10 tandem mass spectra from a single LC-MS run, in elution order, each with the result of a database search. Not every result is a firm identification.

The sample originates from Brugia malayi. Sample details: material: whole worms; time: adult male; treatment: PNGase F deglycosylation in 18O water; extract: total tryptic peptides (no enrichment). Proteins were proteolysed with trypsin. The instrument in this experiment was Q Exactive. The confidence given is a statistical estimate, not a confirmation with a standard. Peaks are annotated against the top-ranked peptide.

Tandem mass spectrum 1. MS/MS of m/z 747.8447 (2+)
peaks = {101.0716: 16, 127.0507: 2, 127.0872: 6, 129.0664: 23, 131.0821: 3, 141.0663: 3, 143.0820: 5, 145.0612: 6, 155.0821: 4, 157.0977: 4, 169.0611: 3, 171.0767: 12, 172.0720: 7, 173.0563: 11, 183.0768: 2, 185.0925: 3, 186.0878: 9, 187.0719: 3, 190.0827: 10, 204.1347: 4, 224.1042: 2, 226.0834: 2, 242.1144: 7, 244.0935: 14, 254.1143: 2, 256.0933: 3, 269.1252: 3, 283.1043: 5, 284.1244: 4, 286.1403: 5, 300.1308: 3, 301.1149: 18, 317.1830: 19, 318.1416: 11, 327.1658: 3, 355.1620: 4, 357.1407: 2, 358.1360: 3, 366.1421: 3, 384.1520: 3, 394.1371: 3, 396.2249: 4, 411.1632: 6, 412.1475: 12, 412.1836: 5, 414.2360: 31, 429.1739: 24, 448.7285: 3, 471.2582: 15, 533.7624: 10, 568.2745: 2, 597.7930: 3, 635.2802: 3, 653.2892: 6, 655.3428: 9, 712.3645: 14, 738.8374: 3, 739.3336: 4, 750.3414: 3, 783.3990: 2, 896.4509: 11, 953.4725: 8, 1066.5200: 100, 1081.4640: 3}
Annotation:
y2 +GK: 204.1347
y3 +P(ox): 317.1830
y4 +P: 414.2360
y5 +G: 471.2582
y7 +P(ox)A: 655.3428
y8 +G: 712.3645
y9 +A: 783.3990
y10 +P(ox): 896.4509
y10^2: 448.7285
y11 +G: 953.4725
y12 +P(ox): 1066.5200
y12^2: 533.7624
y13^2 +Q: 597.7930
b2 +GA: 129.0664
b3 +D: 244.0935
b4 +G: 301.1149
b5 +Q: 429.1739
b13: 1081.4640
y4-18: 396.2249
b3-18: 226.0834
b4-18: 283.1043
b5-18: 411.1632
b5-17: 412.1475
a2: 101.0716
prec-18^2: 738.8374
prec-17^2: 739.3336
int(GP-28): 127.0872
int(P(ox)G-28): 143.0820
int(DG-28): 145.0612
int(GP): 155.0821
int(P(ox)A-28): 157.0977
int(P(ox)G): 171.0767
int(DG): 173.0563
int(P(ox)A): 185.0925
int(GQ): 186.0878
int(AD): 187.0719
int(QP(ox)): 242.1144
int(P(ox)GP(ox)): 284.1244
int(P(ox)GP(ox)A): 355.1620
int(QP(ox)GP(ox)): 412.1836
Best match: GADGQP(ox)GP(ox)AGP(ox)AGPP(ox)GK [moderate]
Measured neutral mass: 1493.675 Da

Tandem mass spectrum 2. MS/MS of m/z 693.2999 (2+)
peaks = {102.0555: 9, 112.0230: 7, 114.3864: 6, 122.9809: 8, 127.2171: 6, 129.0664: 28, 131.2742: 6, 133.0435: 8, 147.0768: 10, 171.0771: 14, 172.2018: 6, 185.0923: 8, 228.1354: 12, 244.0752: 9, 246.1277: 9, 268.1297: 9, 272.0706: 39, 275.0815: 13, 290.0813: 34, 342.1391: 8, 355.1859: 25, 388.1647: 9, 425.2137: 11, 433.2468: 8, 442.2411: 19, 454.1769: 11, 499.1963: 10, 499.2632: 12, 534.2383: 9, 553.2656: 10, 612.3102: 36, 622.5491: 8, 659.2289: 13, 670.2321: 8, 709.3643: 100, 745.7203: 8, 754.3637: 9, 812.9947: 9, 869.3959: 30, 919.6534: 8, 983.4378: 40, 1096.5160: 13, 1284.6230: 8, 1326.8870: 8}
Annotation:
y4: 442.2411
y5 +G: 499.2632
y6 +P(ox): 612.3102
y7 +P: 709.3643
y7^2: 355.1859
y8 +C(cam): 869.3959
y9 +N: 983.4378
y10 +I: 1096.5160
b2 +EC(cam): 290.0813
y4-17: 425.2137
b2-18: 272.0706
b4-18: 499.1963
b5-18: 659.2289
a1: 102.0555
int(P(ox)G): 171.0771
int(IN): 228.1354
int(PP(ox)G): 268.1297
int(NC(cam)): 275.0815
int(C(cam)IN): 388.1647
imm. C(cam): 133.0435
Best match: EC(cam)INC(cam)PP(ox)GPP(ox)GR [moderate]
Measured neutral mass: 1384.585 Da

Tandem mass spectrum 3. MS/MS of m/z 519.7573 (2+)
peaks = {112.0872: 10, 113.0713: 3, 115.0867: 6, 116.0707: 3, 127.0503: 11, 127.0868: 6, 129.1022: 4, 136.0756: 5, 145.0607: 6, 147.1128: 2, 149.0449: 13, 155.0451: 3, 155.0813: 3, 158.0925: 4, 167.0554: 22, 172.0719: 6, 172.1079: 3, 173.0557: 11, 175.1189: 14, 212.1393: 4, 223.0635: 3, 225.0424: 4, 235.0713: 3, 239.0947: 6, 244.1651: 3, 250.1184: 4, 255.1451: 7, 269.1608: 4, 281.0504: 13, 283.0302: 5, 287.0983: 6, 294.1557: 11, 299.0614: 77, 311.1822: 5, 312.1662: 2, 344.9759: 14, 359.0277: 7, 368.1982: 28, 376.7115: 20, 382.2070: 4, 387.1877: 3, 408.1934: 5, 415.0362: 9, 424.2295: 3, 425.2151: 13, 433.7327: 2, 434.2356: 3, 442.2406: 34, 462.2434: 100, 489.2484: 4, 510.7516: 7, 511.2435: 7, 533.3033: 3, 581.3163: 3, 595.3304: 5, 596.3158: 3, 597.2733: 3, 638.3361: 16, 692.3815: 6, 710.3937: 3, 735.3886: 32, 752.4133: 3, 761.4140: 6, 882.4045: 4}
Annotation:
y1 +R: 175.1189
y4 +P(ox)GP: 442.2406
y7 +PGR: 752.4133
y7^2: 376.7115
y8^2 +N: 433.7327
y9^2 +G: 462.2434
b2 +DG: 173.0557
b3 +N: 287.0983
b6 +PGR: 597.2733
y1-17: 158.0925
y2-17: 255.1451
y3-18: 311.1822
y3-17: 312.1662
y4-18: 424.2295
y4-17: 425.2151
y5-17: 581.3163
y6-17: 638.3361
y7-17: 735.3886
y7-17^2: 368.1982
b2-18: 155.0451
a2: 145.0607
prec-18^2: 510.7516
prec-17^2: 511.2435
int(PG-28): 127.0868
int(PG): 155.0813
int(GN): 172.0719
imm. R-17: 112.0872
y8^2 iso1: 434.2356
Best match: DGNPGRP(ox)GPR [moderate]
Measured neutral mass: 1037.500 Da

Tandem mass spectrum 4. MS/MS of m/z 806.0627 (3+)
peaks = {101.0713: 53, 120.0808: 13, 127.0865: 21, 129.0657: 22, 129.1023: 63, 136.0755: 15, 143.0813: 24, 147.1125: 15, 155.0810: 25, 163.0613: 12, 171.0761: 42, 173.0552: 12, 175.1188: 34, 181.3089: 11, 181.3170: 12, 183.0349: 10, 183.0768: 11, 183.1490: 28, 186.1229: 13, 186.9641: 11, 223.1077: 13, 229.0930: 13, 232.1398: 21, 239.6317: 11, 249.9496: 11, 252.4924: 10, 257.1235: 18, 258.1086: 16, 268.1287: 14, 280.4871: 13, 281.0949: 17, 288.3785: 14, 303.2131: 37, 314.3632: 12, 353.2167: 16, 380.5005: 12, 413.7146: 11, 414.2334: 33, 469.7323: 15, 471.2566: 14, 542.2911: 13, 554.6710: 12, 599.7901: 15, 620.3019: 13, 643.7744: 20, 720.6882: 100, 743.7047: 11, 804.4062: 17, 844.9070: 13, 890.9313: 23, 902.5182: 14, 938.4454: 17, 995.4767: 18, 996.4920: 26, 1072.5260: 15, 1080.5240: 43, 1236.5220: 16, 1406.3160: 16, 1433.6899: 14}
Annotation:
y1 +K: 147.1125
y4 +PP(ox)G: 414.2334
y5 +G: 471.2566
y6 +A: 542.2911
y10: 938.4454
y10^2: 469.7323
y11 +G: 995.4767
y18^2: 804.4062
y24^2: 1080.5240
y24^3: 720.6882
b2 +AG: 129.0657
b3 +Q: 257.1235
b19^2: 844.9070
y1-18: 129.1023
y2-18: 186.1229
b7-17: 620.3019
a2: 101.0713
int(P(ox)GS): 258.1086
int(P(ox)GP): 268.1287
Best match: AGQP(ox)GPIGDAGKP(ox)GSVGPP(ox)GEAGPP(ox)GK [very weak]
Measured neutral mass: 2415.166 Da

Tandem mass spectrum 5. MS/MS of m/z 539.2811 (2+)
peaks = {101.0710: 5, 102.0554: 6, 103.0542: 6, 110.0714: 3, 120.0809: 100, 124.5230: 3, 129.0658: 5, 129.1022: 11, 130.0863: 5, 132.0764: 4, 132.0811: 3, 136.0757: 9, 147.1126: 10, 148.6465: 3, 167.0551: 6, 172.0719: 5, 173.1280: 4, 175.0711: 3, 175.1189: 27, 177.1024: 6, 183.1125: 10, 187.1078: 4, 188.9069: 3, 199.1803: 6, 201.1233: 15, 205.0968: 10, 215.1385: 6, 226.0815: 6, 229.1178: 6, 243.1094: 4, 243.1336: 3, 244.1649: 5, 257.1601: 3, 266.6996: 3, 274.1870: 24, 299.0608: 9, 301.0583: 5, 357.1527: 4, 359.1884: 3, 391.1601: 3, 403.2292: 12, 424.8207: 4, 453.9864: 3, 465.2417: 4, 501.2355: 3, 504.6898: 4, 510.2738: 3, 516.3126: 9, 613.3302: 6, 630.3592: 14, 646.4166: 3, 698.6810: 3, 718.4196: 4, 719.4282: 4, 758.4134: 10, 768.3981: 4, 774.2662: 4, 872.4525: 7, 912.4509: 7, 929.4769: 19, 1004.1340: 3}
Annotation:
y1 +R: 175.1189
y2 +V: 274.1870
y3 +E: 403.2292
y4 +L: 516.3126
y5 +N: 630.3592
y6 +Q: 758.4134
y7 +N: 872.4525
y8 +G: 929.4769
y8^2: 465.2417
b2 +FG: 205.0968
y2-17: 257.1601
y5-17: 613.3302
y8-17: 912.4509
a2: 177.1024
int(GN): 172.0719
int(EV-28): 201.1233
int(LE-28): 215.1385
int(EV): 229.1178
int(NQ): 243.1094
int(LE): 243.1336
int(NQN): 357.1527
imm. Q: 101.0710
imm. E: 102.0554
imm. F: 120.0809
Best match: FGNQNLEVR as its M+1 isotope [very strong]
Share of listed intensity explained: 65% | Protein match: Persulfide dioxygenase ETHE1, mitochondrial (bma-ethe-1, A0A0K0J6E1) | Location: 104-112 | Species: Brugia malayi | Measured neutral mass: 1076.548 Da (M+1 peak)

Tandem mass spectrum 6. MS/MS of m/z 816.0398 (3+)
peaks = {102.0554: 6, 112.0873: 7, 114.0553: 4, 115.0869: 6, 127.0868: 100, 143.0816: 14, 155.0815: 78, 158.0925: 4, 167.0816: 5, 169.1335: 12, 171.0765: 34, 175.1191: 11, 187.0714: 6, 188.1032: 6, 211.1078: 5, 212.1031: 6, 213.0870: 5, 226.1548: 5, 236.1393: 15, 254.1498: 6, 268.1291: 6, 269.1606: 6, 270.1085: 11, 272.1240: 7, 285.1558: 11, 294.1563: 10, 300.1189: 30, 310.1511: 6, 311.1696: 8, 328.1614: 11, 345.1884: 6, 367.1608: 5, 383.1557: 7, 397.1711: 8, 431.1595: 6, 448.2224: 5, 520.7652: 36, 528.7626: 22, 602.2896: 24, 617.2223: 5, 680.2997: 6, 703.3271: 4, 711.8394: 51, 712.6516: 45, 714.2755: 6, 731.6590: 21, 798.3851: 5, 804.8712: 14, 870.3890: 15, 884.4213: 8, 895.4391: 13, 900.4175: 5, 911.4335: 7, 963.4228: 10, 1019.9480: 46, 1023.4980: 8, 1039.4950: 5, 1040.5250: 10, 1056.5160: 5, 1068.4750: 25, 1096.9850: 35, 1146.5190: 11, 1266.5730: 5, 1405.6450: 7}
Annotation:
y1 +R: 175.1191
y3 +P(ox)G: 345.1884
y6 +P(ox)GS: 602.2896
y11: 1040.5250
y11^2: 520.7652
y15^2: 711.8394
y17^2 +GE: 804.8712
y18^2 +M: 870.3890
y20^2 +GE: 963.4228
y21^2 +P(ox): 1019.9480
y22^2 +P: 1068.4750
y23^2 +G: 1096.9850
y23^3: 731.6590
y24^2 +V: 1146.5190
b2 +GP: 155.0815
b3 +V: 254.1498
b4 +G: 311.1696
y1-17: 158.0925
y3-17: 328.1614
y8-17: 798.3851
y9-17: 895.4391
y9-17^2: 448.2224
y11-17: 1023.4980
y15-17: 1405.6450
y15-17^2: 703.3271
b3-18: 236.1393
a2: 127.0868
a3: 226.1548
int(P(ox)G-28): 143.0816
int(P(ox)G): 171.0765
int(GE): 187.0714
int(PP(ox)): 211.1078
int(PD): 213.0870
int(GPP(ox)): 268.1291
int(GPD): 270.1085
int(P(ox)GE): 300.1189
int(P(ox)GPD): 383.1557
int(PP(ox)GE): 397.1711
int(P(ox)GEM): 431.1595
int(P(ox)GEMGE): 617.2223
imm. E: 102.0554
imm. R-17: 112.0873
Best match: GPVGPP(ox)GEMGEP(ox)GPDGAPGRP(ox)GSP(ox)GR [very weak]; or GPVGPP(ox)GEMGEPGPDGAP(ox)GRP(ox)GSP(ox)GR [very weak]
Measured neutral mass: 2445.098 Da

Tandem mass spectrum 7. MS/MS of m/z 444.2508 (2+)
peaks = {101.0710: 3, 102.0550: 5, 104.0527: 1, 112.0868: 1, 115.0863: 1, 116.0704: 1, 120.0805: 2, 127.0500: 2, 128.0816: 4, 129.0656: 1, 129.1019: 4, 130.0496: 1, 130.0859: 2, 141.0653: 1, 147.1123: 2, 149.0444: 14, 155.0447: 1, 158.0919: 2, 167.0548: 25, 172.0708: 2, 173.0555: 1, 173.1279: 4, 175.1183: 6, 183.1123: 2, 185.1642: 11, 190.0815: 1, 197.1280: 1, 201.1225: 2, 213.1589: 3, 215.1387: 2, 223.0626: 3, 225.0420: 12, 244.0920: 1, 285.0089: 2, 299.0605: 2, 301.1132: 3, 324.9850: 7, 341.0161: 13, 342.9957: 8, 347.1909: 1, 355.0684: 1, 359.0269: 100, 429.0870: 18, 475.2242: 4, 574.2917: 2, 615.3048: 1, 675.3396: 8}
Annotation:
y1 +R: 175.1183
y4 +GNE: 475.2242
y5 +V: 574.2917
y6 +T: 675.3396
b2 +VI: 213.1589
y1-17: 158.0919
a2: 185.1642
imm. E: 102.0550
imm. R-17: 112.0868
Best match: VITVGNER [moderate]
Measured neutral mass: 886.487 Da

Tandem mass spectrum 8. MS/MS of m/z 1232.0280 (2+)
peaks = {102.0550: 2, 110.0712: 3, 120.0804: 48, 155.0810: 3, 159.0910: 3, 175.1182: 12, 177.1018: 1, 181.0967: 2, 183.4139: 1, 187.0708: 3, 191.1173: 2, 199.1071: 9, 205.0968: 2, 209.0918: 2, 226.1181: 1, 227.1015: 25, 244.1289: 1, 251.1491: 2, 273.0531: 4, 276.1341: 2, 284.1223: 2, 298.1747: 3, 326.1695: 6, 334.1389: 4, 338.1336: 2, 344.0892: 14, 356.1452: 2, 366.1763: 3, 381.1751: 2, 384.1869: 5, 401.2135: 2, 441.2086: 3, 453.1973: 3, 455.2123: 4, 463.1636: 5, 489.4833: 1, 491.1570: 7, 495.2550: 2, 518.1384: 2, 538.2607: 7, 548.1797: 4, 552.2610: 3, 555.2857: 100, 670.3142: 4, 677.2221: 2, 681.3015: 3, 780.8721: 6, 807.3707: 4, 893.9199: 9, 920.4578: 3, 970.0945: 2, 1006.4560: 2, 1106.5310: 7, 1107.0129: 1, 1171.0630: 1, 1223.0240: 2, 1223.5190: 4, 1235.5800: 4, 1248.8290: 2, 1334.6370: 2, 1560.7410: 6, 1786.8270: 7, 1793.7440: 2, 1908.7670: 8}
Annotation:
y1 +R: 175.1182
y3 +PE: 401.2135
y5 +PG: 555.2857
y6 +D: 670.3142
y7 +H: 807.3707
y8 +L: 920.4578
y9 +W: 1106.5310
y10 +E: 1235.5800
y11 +V: 1334.6370
y13 +PE: 1560.7410
y13^2: 780.8721
y15 +PE: 1786.8270
y15^2: 893.9199
b2 +C(pyrocam)E: 273.0531
b3 +A: 344.0892
b4 +F: 491.1570
b5 +G: 548.1797
b6 +E: 677.2221
b15: 1793.7440
b16 +D: 1908.7670
y3-17: 384.1869
y4-17: 441.2086
y5-17: 538.2607
a4: 463.1636
prec-18^2: 1223.0240
prec-17^2: 1223.5190
int(PG): 155.0810
int(FG-28): 177.1018
int(GE): 187.0708
int(EP-28): 199.1071
int(FG): 205.0968
int(EP-18): 209.0918
int(EP): 227.1015
int(LH): 251.1491
int(AFG): 276.1341
int(GEP): 284.1223
int(PEV): 326.1695
int(FGE): 334.1389
int(EPE-18): 338.1336
int(EPE): 356.1452
int(LHD): 366.1763
int(PGPE): 381.1751
int(EPEP): 453.1973
int(EPEV): 455.2123
int(PEPEV): 552.2610
int(PEPEVE): 681.3015
imm. E: 102.0550
imm. H: 110.0712
imm. F: 120.0804
imm. W: 159.0910
Best match: C(pyrocam)EAFGEPEPEVEWLHDPGPER [moderate]
Measured neutral mass: 2462.041 Da

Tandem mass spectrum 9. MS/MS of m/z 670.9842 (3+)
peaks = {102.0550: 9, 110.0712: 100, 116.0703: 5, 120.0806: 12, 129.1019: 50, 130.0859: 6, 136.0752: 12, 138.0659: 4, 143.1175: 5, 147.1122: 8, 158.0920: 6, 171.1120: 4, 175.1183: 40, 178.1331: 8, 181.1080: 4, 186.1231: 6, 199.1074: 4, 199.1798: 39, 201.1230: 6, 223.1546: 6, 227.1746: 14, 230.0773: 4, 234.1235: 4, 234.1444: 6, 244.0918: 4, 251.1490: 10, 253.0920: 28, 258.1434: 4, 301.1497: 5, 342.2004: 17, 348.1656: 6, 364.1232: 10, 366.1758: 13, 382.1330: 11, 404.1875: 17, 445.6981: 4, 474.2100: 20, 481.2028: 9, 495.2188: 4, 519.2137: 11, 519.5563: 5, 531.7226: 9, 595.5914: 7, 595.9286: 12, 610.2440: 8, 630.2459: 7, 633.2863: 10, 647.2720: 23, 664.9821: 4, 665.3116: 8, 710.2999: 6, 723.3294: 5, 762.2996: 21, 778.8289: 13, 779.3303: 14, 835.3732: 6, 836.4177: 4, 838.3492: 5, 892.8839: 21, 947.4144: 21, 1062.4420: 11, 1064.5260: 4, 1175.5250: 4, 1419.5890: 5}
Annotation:
y1 +R: 175.1183
y3 +ND: 404.1875
y4 +D: 519.2137
y5 +Q: 647.2720
y6 +D: 762.2996
y7^2 +K: 445.6981
y8 +G: 947.4144
y8^2: 474.2100
y9 +N(deam): 1062.4420
y9^2: 531.7226
y10 +I: 1175.5250
y12 +DE: 1419.5890
y12^2: 710.2999
y13^2 +H: 778.8289
y14^2 +L: 835.3732
y15^2 +D: 892.8839
y15^3: 595.5914
y16^3 +I: 633.2863
b2 +II: 227.1746
b3 +D: 342.2004
b7: 836.4177
b9 +IN(deam): 1064.5260
y1-17: 158.0920
y5-17: 630.2459
a2: 199.1798
prec-18^3: 664.9821
prec-17^3: 665.3116
int(GK): 186.1231
int(LH-28): 223.1546
int(DN): 230.0773
int(DQ): 244.0918
int(LH): 251.1490
int(HD): 253.0920
int(N(deam)GK): 301.1497
int(HDE-18): 364.1232
int(DLH): 366.1758
int(HDE): 382.1330
int(DLHD): 481.2028
int(LHDE): 495.2188
imm. E: 102.0550
imm. H: 110.0712
y15^3 iso1: 595.9286
y13^2 iso1: 779.3303
Best match: IIDLHDEIN(deam)GKDQDNDR [very strong]
Share of listed intensity explained: 78% | Measured neutral mass: 2009.931 Da

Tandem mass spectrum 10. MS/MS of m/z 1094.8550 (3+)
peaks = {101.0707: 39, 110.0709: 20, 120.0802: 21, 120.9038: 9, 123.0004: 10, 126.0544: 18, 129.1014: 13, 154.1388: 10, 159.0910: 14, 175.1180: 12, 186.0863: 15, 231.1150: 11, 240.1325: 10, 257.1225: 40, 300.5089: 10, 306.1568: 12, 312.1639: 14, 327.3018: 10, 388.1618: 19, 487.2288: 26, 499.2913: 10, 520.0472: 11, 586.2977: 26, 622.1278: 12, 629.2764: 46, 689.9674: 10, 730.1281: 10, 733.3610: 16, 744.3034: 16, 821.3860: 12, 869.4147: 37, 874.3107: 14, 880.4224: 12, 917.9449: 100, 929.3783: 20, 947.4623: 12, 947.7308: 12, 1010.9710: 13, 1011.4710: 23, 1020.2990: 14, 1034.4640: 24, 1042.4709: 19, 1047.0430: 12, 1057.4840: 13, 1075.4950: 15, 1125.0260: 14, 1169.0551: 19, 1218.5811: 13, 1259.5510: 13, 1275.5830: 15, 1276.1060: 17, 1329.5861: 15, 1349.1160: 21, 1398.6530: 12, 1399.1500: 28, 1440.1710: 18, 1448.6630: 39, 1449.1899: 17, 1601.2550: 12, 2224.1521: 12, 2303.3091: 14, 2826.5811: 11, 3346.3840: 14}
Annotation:
y1 +R: 175.1180
y2 +M: 306.1568
y5 +GHE: 629.2764
y6 +N(deam): 744.3034
y8 +NA: 929.3783
y9 +I: 1042.4709
y11 +TW: 1329.5861
y15^2: 869.4147
y16^2 +P: 917.9449
y18^2 +GE: 1010.9710
y19^2 +E: 1075.4950
y20^2 +V: 1125.0260
y23^2 +DVS: 1275.5830
y24^2 +F: 1349.1160
y25^2 +V: 1398.6530
b3 +AGQ: 257.1225
b4 +M: 388.1618
b5 +V: 487.2288
b6 +V: 586.2977
b7 +F: 733.3610
b9 +DV: 947.4623
b14: 1448.6630
a2: 101.0707
int(GQ): 186.0863
int(MV): 231.1150
imm. H: 110.0709
imm. F: 120.0802
imm. W: 159.0910
y18^2 iso1: 1011.4710
y25^2 iso1: 1399.1500
Best match: AGQMVVFDVSVEGEPPPTITWINAN(deam)GHEMR [very strong]
Share of listed intensity explained: 63% | Protein match: non-specific serine/threonine protein kinase (bma-unc-22, A0A0K0JSP5) | Location: 2588-2617 | Species: Brugia malayi | Measured neutral mass: 3281.543 Da